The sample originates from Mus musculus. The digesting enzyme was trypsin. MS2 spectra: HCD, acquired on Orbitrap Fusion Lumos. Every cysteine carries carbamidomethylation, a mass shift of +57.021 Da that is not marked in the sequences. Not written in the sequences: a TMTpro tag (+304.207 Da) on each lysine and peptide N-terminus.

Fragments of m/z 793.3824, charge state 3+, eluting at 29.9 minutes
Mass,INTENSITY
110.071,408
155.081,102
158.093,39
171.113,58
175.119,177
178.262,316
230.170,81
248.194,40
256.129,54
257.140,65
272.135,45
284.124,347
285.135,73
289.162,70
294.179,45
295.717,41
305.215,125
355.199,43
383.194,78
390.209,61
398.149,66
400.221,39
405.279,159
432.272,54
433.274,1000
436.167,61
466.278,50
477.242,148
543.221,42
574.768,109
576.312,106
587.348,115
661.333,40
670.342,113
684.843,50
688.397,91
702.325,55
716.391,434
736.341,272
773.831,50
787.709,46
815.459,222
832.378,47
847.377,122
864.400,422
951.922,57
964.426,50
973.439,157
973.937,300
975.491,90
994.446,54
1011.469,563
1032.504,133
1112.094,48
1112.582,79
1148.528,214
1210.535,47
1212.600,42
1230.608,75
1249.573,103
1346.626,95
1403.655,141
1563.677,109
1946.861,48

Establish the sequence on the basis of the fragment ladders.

Neutral precursor mass: 2377.125 Da, from m/z 793.3824 at charge 3+.

y-ion ladder, read starting at the C-terminus, from H2O plus a proton (19.018):
y1 175.119: +156.101 = R
y2 289.162: +114.043 = N
y3 390.209: +101.047 = T
y4 477.242: +87.033 = S
y5 576.312: +99.070 = V
y6 736.341: +160.029 = C(+57.02)
y7 864.400: +128.059 = Q
y8 1011.469: +147.069 = F
y9 1148.528: +137.059 = H
y10 1249.573: +101.045 = T
y11 1346.626: +97.053 = P
y12 1403.655: +57.029 = G
y13 1563.677: +160.022 = C(+57.02)
Last y ion to MH+: 814.46 = a gap, left open

b ions in order from the N-terminus, measured from a proton (1.007):
b1 433.274: +432.267 = Q with the terminal +304.21
b3 587.348: +154.074 = possibly G + P (order not shown)
b4 716.391: +129.043 = E
b5 815.459: +99.068 = V
b6 975.491: +160.032 = C(+57.02)
b7 1032.504: +57.013 = G
b9 1230.608: +198.104 = possibly P + T (order not shown)

Partial sequence: Q[154.074 Da]EVCGPTHFQCVSTNR.

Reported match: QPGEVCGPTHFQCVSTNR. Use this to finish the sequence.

The gap of 154.074 is PG, calculated 154.074.
Total: 2377.123 Da calculated, 2377.125 Da from the precursor.

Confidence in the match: 99%
Labelled peaks:
110.071  imm. H
155.081  internal PG
158.093  y1-17
175.119  y1
256.129  internal GPT
257.140  internal HF-28
272.135  y2-17
284.124  internal PGE
285.135  internal HF
289.162  y2
305.215  intact tag
383.194  internal PGEV
390.209  y3
405.279  a1
433.274  b1
436.167  internal FQC
477.242  y4
543.221  internal PGEVC
574.768  y9(2+)
576.312  y5
587.348  b3
688.397  a4
702.325  y12(2+)
716.391  b4
736.341  y6
773.831  y13-17(2+)
787.709  parent-17(3+)
815.459  b5
847.377  y7-17
864.400  y7
964.426  y17-18(2+)
973.439  y17(2+)
973.937  y17(2+) 13C
975.491  b6
994.446  y8-17
1011.469  y8
1032.504  b7
1148.528  y9
1212.600  b9-18
1230.608  b9
1249.573  y10
1346.626  y11
1403.655  y12
1563.677  y13